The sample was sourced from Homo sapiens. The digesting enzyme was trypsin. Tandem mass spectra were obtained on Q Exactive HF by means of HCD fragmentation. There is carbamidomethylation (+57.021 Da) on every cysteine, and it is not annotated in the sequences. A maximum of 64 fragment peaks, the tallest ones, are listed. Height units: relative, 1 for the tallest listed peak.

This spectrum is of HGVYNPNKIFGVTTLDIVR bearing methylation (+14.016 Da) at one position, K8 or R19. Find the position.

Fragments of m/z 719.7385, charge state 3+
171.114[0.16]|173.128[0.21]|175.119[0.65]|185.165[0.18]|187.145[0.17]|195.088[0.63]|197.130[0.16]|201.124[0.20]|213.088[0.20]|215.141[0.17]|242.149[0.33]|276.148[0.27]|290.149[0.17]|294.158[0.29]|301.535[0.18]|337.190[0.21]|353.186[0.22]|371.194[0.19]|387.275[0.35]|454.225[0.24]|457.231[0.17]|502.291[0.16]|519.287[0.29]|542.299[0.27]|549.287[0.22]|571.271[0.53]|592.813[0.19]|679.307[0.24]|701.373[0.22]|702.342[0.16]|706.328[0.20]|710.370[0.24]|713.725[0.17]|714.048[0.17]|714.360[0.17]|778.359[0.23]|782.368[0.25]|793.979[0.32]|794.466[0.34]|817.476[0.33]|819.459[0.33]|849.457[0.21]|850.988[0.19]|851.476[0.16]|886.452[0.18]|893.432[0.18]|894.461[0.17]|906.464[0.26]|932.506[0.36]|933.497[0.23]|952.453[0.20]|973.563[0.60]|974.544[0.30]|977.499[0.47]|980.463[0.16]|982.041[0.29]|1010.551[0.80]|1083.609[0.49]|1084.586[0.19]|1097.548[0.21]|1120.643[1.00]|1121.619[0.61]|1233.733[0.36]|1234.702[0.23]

Localized to K8: HGVYNPNK[Methyl]IFGVTTLDIVR. Supporting ion data: y1 at 175.119, y9 at 973.563 and y10 at 1120.643. Fit: K8, not R19.

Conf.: highly likely
Peak annotations:
mz,ion
173.128,int(VT-CO)
175.119,y1
187.145,int(TL-CO)
195.088,b2
197.130,int(TL-H2O)
201.124,int(VT)
215.141,int(TL)
276.148,b3-H2O
294.158,b3
387.275,y3
454.225,b8-NH3++
502.291,y4
519.287,b9++
571.271,b5
592.813,b10++
713.725,prec-H2O+++
714.048,prec-NH3+++
782.368,b7
793.979,y14++
817.476,y7
819.459,b15-H2O++
850.988,y15++
906.464,b8-H2O
932.506,y16++
933.497,b17-H2O++
973.563,y9
982.041,y17++
1010.551,y18++
1120.643,y10
1233.733,y11